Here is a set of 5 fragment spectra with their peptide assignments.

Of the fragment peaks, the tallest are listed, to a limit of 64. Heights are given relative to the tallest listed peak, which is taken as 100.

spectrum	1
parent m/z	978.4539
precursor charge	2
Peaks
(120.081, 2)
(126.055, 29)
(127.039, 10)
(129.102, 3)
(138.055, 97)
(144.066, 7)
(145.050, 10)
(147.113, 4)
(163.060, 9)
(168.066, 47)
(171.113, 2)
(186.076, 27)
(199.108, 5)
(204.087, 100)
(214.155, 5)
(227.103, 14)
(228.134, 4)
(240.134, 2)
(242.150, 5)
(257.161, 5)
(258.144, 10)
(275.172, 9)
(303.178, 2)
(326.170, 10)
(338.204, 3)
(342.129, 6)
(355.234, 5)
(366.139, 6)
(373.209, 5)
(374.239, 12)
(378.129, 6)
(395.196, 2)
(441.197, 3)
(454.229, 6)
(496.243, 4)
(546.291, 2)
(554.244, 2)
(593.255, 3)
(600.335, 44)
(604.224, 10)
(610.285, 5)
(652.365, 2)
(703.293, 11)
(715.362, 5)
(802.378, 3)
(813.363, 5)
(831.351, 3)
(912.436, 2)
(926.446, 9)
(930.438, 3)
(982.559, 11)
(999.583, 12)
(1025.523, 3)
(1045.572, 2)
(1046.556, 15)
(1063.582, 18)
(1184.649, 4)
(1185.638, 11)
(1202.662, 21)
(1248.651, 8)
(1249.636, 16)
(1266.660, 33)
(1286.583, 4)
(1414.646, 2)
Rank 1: QLLVN[Glycan:HexNAc2Hex3]TTM[Oxidation]K
Probability correct: 0.90
Assigned peaks:
204.087  ox HexNAc
138.055  ox HexNAc fragment
168.066  ox HexNAc-2H2O
1266.660  Y1+
186.076  ox HexNAc-H2O
1063.582  Y0+
144.066  ox HexNAc fragment
366.139  ox HexHexNAc
214.155  a2+
355.234  b3+
610.285  y5+
242.150  b2+
496.243  y4+
147.113  y1+
129.102  y1-H2O+
338.204  b3-NH3+
593.255  y5-NH3+
546.291  y5-CH4SO+
652.365  b6-NH3+
395.196  y3+

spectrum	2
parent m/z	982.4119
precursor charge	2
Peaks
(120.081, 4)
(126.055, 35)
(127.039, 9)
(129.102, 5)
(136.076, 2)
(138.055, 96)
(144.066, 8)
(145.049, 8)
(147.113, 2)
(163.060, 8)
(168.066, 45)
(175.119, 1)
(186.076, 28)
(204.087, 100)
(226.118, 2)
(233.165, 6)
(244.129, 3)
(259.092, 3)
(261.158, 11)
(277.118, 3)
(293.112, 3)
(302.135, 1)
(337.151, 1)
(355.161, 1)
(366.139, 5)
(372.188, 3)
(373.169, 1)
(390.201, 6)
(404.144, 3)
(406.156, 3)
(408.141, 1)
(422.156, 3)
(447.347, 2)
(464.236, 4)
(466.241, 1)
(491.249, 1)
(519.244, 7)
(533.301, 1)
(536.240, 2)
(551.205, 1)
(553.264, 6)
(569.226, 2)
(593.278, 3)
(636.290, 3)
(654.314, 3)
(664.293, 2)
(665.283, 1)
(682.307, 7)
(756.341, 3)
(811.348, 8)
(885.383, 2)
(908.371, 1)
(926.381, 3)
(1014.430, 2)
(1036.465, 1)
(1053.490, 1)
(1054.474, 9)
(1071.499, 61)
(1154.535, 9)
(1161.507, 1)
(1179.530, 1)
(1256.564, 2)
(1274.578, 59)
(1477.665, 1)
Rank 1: LFEEYEN[Glycan:HexNAc2Hex3]K
Probability correct: 0.90
Assigned peaks:
204.087  ox HexNAc
138.055  ox HexNAc fragment
1071.499  Y0+
1274.578  Y1+
168.066  ox HexNAc-2H2O
186.076  ox HexNAc-H2O
261.158  b2+
811.348  b6+
144.066  ox HexNAc fragment
519.244  b4+
682.307  b5+
553.264  y4+
390.201  b3+
233.165  a2+
129.102  y1-H2O+
366.139  ox HexHexNAc
120.081  F immonium
654.314  a5+
422.156  int. EEY
293.112  int. EY
259.092  int. EE
244.129  y2-NH3+
277.118  int. FE
404.144  int. EEY-H2O
372.188  b3-H2O+
136.076  Y immonium
664.293  b5-H2O+
536.240  y4-NH3+
569.226  int. FEEY
147.113  y1+
373.169  y3-NH3+
665.283  y5-NH3+
491.249  a4+
908.371  b7-NH3+
1477.665  Y2+

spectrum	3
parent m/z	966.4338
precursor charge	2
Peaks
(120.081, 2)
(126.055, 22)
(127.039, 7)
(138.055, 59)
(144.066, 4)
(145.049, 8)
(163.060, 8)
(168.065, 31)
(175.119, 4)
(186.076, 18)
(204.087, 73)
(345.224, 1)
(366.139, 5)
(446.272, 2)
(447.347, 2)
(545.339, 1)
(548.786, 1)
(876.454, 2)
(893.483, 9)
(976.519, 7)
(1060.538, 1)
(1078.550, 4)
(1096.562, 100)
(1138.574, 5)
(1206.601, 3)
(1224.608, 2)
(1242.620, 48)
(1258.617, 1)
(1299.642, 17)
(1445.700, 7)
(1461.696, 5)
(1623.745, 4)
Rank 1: FSN[Glycan:HexNAc2Hex3Fuc1]VTAVR
Probability correct: 0.90
Assigned peaks:
1096.562  Y1+
204.087  ox HexNAc
138.055  ox HexNAc fragment
1242.620  Y1+Fuc+
168.065  ox HexNAc-2H2O
186.076  ox HexNAc-H2O
1299.642  Y2+
893.483  Y0+
1445.700  Y2+Fuc+
366.139  ox HexHexNAc
1461.696  Y3+
175.119  y1+
144.066  ox HexNAc fragment
1623.745  Y4+
446.272  y4+
120.081  F immonium
545.339  y5+
345.224  y3+
548.786  Y1++

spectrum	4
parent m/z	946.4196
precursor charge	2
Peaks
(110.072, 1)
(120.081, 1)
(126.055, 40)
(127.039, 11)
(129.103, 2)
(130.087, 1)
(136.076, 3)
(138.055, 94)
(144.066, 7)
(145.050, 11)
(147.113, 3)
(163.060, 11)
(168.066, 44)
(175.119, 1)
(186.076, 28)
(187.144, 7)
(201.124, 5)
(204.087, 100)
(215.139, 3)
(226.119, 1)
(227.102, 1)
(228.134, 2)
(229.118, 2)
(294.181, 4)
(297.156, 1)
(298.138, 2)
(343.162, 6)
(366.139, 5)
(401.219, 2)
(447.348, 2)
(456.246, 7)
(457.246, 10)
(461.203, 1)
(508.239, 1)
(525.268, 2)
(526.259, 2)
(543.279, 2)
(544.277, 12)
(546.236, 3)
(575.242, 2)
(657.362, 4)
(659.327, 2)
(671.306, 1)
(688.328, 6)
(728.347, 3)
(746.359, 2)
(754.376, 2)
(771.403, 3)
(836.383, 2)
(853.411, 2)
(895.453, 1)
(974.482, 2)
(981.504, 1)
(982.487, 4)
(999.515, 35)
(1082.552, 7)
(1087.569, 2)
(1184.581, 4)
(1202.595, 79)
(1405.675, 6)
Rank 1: DIN[Glycan:HexNAc2Hex3]LSYFK
Probability correct: 0.90
Assigned peaks:
204.087  ox HexNAc
138.055  ox HexNAc fragment
1202.595  Y1+
168.066  ox HexNAc-2H2O
999.515  Y0+
186.076  ox HexNAc-H2O
544.277  y4+
457.246  y3+
456.246  b4+
144.066  ox HexNAc fragment
1405.675  Y2+
343.162  b3+
688.328  b6-H2O+
366.139  ox HexHexNAc
201.124  a2+
294.181  y2+
657.362  y5+
771.403  y6+
147.113  y1+
136.076  Y immonium
228.134  int. IN
129.103  y1-H2O+
836.383  b7-NH3+
853.411  b7+
525.268  b5-H2O+
754.376  y6-NH3+
229.118  b2+
543.279  b5+
120.081  F immonium
130.087  y1-NH3+

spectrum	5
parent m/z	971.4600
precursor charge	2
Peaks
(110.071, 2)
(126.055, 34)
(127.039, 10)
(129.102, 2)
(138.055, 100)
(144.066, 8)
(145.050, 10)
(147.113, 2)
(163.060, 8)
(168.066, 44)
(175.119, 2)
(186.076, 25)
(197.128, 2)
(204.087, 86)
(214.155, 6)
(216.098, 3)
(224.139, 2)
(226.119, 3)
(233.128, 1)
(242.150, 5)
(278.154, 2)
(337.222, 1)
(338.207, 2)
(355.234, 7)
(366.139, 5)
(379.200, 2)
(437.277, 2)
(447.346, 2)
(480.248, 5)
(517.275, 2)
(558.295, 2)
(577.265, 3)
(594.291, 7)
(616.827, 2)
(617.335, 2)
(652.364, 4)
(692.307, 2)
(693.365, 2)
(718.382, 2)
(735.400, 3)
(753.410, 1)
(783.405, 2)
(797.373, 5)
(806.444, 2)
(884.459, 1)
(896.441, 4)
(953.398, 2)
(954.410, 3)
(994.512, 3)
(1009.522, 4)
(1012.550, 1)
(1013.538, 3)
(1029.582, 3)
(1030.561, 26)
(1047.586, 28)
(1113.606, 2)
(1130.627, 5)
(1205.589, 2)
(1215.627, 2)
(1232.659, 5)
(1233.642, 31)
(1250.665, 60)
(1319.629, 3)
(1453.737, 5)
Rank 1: QLLVN[Glycan:HexNAc2Hex3]TTMK as its M+2 isotope
Probability correct: 0.90
Assigned peaks:
138.055  ox HexNAc fragment
204.087  ox HexNAc
1250.665  Y1+
168.066  ox HexNAc-2H2O
1047.586  Y0+
186.076  ox HexNAc-H2O
144.066  ox HexNAc fragment
594.291  y5+
355.234  b3+
214.155  a2+
366.139  ox HexHexNAc
242.150  b2+
1453.737  Y2+
480.248  y4+
652.364  b6-NH3+
216.098  int. NT
577.265  y5-NH3+
338.207  b3-NH3+
693.365  y6+
806.444  y7+
379.200  y3+
147.113  y1+
437.277  b4-NH3+
224.139  b2-H2O+
129.102  y1-H2O+
278.154  y2+
884.459  b8-NH3+
753.410  b7-NH3+
337.222  b3-H2O+

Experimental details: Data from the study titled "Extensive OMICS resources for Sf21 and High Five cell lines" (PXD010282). Species in the dataset: Spodoptera frugiperda and Trichoplusia ni. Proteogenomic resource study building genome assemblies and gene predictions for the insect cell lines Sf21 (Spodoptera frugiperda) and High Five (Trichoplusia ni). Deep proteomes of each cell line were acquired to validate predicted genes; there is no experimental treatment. The protein sample was treated with trypsin for digestion. Fragment m/z values are singly charged equivalents where a charge could be assigned, and as recorded otherwise.